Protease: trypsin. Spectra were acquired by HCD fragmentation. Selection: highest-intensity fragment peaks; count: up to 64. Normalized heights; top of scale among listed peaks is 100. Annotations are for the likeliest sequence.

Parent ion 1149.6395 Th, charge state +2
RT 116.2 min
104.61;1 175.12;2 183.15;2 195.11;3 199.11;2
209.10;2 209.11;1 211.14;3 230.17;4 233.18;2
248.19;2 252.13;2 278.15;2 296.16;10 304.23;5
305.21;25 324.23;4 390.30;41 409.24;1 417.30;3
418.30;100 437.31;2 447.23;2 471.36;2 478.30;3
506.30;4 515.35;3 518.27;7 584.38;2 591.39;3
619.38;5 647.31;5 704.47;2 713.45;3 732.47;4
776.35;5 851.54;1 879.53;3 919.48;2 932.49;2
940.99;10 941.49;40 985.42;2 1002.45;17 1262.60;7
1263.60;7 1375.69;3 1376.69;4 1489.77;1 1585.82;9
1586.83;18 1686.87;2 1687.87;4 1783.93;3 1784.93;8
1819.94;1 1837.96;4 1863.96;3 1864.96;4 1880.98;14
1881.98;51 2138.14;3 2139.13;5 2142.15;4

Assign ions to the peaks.
175.12 y1; 183.15 int PL-CO; 195.11 int PP; 199.11 int PT; 211.14 int PL; 278.15 int PPT-H2O; 296.16 int PPT; 305.21 intact tag; 324.23 int PLL; 390.30 a1; 409.24 int PTPL; 418.30 b1; 437.31 int PLLL; 447.23 y4; 506.30 int PPTPL; 515.35 b2; 518.27 y5; 584.38 int PLLLF; 619.38 int PPTPLL; 647.31 y6; 713.45 b4; 776.35 y7; 932.49 y17-NH3^2+; 940.99 y17^2+; 985.42 y9-NH3; 1002.45 y9; 1262.60 y11; 1263.60 y11 isotope; 1375.69 y12; 1376.69 y12 isotope; 1585.82 y14; 1686.87 y15; 1783.93 y16; 1863.96 y17-NH3; 1864.96 y17-NH3 isotope; 1880.98 y17

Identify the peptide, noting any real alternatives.
[TMTpro]-LPPTPLLLFPEEEATNGR
Certainty: 99%

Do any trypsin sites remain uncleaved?
Missed cleavages: none.

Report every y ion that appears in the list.
y1, y4, y5, y6, y7, y9, y11, y12, y14, y15, y16 and y17.

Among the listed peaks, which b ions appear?
b1, b2 and b4.

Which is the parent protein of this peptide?
Lipid droplet-regulating VLDL assembly factor AUP1 (AUP1, Q9Y679, Homo sapiens), residues 151 to 168.